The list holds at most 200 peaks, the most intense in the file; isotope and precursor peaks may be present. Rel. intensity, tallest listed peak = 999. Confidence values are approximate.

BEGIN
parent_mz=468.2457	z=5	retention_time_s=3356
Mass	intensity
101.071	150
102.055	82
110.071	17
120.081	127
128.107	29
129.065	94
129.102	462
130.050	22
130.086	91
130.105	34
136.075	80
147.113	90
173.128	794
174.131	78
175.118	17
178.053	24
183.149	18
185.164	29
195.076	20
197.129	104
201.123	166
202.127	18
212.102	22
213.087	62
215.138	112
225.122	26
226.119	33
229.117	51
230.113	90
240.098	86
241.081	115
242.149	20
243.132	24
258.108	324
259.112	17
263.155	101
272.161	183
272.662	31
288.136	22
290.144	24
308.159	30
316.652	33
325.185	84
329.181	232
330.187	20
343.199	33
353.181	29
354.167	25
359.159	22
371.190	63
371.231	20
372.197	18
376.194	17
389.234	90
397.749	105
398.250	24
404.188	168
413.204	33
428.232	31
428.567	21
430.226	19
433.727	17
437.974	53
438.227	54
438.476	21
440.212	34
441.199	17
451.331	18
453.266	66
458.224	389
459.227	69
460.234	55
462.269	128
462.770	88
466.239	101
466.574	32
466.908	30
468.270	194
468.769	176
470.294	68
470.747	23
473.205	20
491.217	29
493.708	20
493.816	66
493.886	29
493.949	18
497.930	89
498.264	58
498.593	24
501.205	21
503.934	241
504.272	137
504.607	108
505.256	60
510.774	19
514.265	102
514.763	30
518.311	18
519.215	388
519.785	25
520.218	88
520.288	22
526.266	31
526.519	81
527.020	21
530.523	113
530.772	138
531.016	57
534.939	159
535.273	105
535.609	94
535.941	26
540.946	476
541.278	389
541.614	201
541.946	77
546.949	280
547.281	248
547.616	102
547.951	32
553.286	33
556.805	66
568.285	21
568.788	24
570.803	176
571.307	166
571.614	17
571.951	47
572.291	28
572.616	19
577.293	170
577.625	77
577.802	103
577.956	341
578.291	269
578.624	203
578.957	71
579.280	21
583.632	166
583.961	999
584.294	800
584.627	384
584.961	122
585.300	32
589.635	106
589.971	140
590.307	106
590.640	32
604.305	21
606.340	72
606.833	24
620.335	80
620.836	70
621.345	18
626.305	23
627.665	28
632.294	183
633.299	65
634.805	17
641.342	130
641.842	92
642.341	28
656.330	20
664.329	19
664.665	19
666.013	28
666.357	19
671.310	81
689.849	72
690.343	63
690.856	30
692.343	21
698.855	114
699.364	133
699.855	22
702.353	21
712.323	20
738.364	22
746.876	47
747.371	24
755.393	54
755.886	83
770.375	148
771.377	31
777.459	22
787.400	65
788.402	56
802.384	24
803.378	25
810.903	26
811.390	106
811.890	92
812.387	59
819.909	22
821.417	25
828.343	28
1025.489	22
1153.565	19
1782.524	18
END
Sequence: SIQEIQELDKDDESLRKYK - firm
Modifications: none; Molecular formula: C100H165N27O37; Monoisotopic mass: 2336.1860 Da; Cleavages seen: 13 of 18; Protein match: Rho GDP-dissociation inhibitor 1 (ARHGDIA, P52565); Protein positions: 34-52; Measured neutral mass: 2336.192 Da; Order not fixed by the main ion series: S1-I2, S14-Y18
Ion assignments: a2 = 173.128, y1-18 = 129.102, b4 = 458.224, y13(3+) = 546.949, y13(3+) 13C = 547.281, y12(3+) = 503.934, b3 = 329.181, y9(2+) = 577.293, b2 = 201.123, imm. Q = 101.071, y14(3+) 13C = 589.971, y12(3+) 13C = 504.272, b6 = 699.364, y10(2+) = 641.342, y7(2+) = 462.269, y11(2+) = 698.855, y12(3+) 13C2 = 504.607, y14(3+) 13C2 = 590.307, y14(3+) = 589.635, y6(2+) = 397.749, y13(3+) 13C2 = 547.616, y11(3+) = 466.239, y10(2+) 13C = 641.842, y1-17 = 130.086, y1 = 147.113, y6-17(2+) = 389.234, y7(2+) 13C = 462.770, imm. E = 102.055, imm. Y = 136.075, a2 13C = 174.131, y11-18(2+) = 689.849, b4 13C = 459.227, y7-18(2+) = 453.266, int(IQE) = 371.190, y12(2+) = 755.393, b4-18 = 440.212, y1-18 13C = 130.105, y11(3+) 13C = 466.574, y13(3+) 13C3 = 547.951, y14(3+) 13C3 = 590.640, y11(3+) 13C2 = 466.908, int(IQE-18) = 353.181, y10(2+) 13C2 = 642.341, y8(2+) = 519.785, y9-17(2+) = 568.788, y6(2+) 13C = 398.250, y8(2+) 13C = 520.288, y6-17 = 777.459, y9-18(2+) = 568.285, b3 13C = 330.187, a4 = 430.226, y8-18(2+) = 510.774, int(IQE) 13C = 372.197, b2 13C = 202.127, b4-17 = 441.199

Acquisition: Sample origin: Homo sapiens. Recorded for this sample: clinical group: acute myeloid leukemia; method: Q Exactive LC-MS/MS. The enzyme used for digestion was trypsin. The data were collected using HCD fragmentation.